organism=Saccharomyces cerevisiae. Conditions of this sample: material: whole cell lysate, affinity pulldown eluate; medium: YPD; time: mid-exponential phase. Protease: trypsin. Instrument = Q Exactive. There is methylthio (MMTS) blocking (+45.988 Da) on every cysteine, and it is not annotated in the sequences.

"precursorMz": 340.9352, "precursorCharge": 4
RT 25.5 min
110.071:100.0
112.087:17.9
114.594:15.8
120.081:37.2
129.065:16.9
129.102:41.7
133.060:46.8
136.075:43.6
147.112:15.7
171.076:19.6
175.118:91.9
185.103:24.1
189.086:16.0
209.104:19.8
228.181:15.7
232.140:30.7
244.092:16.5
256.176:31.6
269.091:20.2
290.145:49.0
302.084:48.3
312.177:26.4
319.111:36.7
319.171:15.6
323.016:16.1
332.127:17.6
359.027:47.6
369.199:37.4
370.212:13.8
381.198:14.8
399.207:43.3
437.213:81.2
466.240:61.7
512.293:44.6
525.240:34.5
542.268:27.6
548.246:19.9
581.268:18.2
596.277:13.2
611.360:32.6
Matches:
#1 RVNGDAHVISHR | high
PTMs: none | Cleavages seen: 7 of 11 | Protein match: Phosphatidylethanolamine N-methyltransferase (CHO2, P05374) | Location: 846-857 | Protein's organism: Saccharomyces cerevisiae | Measured neutral mass: 1359.712 Da
Labelled peaks: 110.071 [Imm-H]; 112.087 [Imm-R-NH3]; 120.081 [b2-NH3++]; 175.118 [y1]; 228.181 [a2]; 244.092 [internal GDA]; 256.176 [b2]; 312.177 [y2]; 381.198 [y3-H2O]; 399.207 [y3]; 512.293 [y4]; 525.240 [b5-NH3]; 542.268 [b5]; 596.277 [b6-NH3]; 611.360 [y5]